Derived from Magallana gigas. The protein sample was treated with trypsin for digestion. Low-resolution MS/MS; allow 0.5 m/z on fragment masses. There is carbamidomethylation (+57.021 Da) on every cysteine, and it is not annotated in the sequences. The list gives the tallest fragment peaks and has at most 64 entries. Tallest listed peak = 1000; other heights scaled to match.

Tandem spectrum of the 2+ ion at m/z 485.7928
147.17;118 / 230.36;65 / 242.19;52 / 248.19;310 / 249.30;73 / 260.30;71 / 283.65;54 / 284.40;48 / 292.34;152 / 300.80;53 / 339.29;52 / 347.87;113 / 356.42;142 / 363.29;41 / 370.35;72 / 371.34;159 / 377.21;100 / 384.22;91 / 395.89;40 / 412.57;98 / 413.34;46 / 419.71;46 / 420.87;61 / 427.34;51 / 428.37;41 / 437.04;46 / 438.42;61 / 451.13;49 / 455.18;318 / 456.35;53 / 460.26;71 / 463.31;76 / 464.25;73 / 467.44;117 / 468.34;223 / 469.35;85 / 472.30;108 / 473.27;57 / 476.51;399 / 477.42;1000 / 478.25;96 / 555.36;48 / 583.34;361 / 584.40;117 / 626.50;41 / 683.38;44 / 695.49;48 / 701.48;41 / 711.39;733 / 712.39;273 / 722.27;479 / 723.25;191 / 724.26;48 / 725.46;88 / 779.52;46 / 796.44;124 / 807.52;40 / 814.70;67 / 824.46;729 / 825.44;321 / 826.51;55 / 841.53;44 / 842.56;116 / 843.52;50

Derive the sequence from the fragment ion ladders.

Precursor neutral mass is 969.571 Da (m/z 485.7928, charge state 2+).

y series, C-terminal residue first, counted from water plus a proton (19.018):
y1 147.17: +128.15 = K/Q
y2 260.30: +113.13 = L/I
y? 701.48: +441.18 = an unread stretch
From the last y ion to the whole peptide (MH+): 269.10 = possibly L/I + R

b ions, from the N-terminus, starting at a proton (1.007):
b? 384.22: +383.21 = an unread stretch
b? 455.18: +70.96 = A
b? 583.34: +128.16 = K/Q
b? 711.39: +128.05 = K/Q
b? 824.46: +113.07 = L/I
Last b ion to whole peptide (MH+, less water): 128.11 = K/Q

Between the cleavages of b 384.22 and y 701.48, by the precursor mass: 114.11 = N

Putting the steps together: [gap 269.10]NA(K/Q)(K/Q)L(K/Q). This is not a full sequence. Read L as L or I.

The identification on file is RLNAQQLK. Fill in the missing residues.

269.10: RL, 269.185 by calculation
Whole peptide: calculated 969.572 Da, measured 969.571.

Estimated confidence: very high
Fragment assignments:
711.39	b6
824.46	b7
476.51	p-H2O++
583.34	b5
825.44	b7 isotope
455.18	b4
712.39	b6 isotope
292.34	b5++
356.42	b6++ or a3
796.44	a7 or y7-H2O
147.17	y1
584.40	b5 isotope
384.22	b3
260.30	y2
456.35	b4 isotope
555.36	a5
701.48	y6
807.52	b7-NH3